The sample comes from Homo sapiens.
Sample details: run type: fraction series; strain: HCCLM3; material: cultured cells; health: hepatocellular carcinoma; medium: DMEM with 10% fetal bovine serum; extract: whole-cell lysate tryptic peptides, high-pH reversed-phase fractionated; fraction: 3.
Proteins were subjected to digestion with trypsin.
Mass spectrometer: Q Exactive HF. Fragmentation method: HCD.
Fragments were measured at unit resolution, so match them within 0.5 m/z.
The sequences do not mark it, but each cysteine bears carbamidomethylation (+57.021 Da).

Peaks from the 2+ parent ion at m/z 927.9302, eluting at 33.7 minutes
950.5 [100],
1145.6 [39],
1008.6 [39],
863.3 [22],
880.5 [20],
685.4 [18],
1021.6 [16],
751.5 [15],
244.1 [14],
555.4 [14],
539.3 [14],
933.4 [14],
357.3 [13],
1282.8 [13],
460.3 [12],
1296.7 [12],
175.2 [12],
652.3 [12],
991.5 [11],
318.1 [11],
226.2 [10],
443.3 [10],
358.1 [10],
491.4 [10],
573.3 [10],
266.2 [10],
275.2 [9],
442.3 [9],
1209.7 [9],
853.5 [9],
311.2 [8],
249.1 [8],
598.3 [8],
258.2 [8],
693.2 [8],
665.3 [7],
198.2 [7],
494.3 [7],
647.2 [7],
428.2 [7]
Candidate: QSIEDHHQEVIGFCR [99%]
Chemical formula: C78H119N25O26S
Monoisotopic mass: 1853.8479 Da
Backbone bonds with an ion: 8 of 14
Species: Homo sapiens
Annotation:
mz,ion
175.2,y1
539.3,y4
652.3,y5
751.5,y6
880.5,y7
1008.6,y8
1145.6,y9
1282.8,y10
573.3,b5
318.1,y2-NH3
991.5,y8-NH3
198.2,b2-H2O
311.2,b3-H2O
555.4,b5-H2O
693.2,b6-NH3